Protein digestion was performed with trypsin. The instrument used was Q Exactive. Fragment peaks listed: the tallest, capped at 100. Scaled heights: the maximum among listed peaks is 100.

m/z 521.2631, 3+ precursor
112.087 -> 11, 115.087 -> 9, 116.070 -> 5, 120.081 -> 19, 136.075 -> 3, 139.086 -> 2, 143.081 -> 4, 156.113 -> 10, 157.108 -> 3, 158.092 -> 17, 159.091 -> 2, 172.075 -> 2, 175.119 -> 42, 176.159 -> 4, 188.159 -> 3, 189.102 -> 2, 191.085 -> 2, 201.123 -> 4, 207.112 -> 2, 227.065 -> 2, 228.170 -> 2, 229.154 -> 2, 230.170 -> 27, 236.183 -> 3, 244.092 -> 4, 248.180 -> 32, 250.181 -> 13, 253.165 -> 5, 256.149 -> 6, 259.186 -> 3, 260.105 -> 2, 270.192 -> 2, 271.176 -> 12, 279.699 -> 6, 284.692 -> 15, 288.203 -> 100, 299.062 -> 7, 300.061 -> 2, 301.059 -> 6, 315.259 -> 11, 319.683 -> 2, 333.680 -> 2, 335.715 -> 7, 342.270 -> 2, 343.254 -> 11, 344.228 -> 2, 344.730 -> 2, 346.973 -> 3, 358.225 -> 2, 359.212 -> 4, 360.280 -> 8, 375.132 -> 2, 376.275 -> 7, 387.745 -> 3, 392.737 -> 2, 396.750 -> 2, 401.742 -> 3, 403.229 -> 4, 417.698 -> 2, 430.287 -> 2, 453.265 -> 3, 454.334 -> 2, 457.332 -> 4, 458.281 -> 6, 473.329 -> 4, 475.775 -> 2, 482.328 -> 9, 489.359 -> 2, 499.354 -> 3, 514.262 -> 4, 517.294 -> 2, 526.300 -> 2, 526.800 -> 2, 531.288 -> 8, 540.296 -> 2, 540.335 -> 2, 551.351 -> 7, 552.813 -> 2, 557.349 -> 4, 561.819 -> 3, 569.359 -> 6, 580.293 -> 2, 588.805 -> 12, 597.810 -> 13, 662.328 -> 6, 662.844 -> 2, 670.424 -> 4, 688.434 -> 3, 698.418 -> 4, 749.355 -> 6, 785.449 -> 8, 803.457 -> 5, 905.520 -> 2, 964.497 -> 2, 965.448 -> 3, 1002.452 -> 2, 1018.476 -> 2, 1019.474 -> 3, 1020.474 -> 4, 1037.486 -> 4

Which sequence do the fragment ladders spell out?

The precursor is at m/z 521.2631, its charge is 3+, and its neutral mass is 1560.767 Da.

The y-ion series, read from the C-terminus, with a start of 19.018 (water plus a proton):
y1 175.119: +156.101 = R
y2 288.203: +113.084 = L/I
y3 403.229: +115.026 = D
y4 531.288: +128.059 = Q
y5 662.328: +131.040 = M
y6 749.355: +87.027 = S
Delta (MH+ - last y): 812.42 = residues not identified by this step

Take a proton (1.007) as the start and read the b series from the N-terminus:
b1 343.254: +342.247 = L/I with the terminal +229.16
b2 499.354: +156.100 = R

Between the cleavages of b 499.354 and y 749.355, by the precursor mass: 314.07 = residues not identified by this step

That gives [+229.1629]-LR{314.07}SMQDLR; these steps do not settle the rest. I and L are not distinguished.

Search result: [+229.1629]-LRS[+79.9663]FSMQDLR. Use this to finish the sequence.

The gap of 314.07 is S[+79.9663]F, calculated 314.067.
Peptide mass: 1560.769 Da (calculated).

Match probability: 99%
Identified fragments: y2 288.203, y1 175.119, whole tag 230.170, F immonium 120.081, y1-NH3 158.092, b3-H3PO4 2+ 284.692, b2 2+ 250.181, y2-NH3 271.176, b8-H3PO4 2+ 588.805, b1 343.254, R-NH3 immonium 112.087, a1 315.259, b2-NH3 482.328, y4 531.288, y5 662.328, y6 749.355, internal-QD 244.092, y4-NH3 514.262, y3 403.229, b5-H3PO4 2+ 401.742, y1-H2O 157.108, y8-H3PO4 965.448, b2 499.354, internal-MQD 375.132, b4-H3PO4 2+ 358.225, b3 2+ 333.680, internal-MQ 260.105, y2-H2O 270.192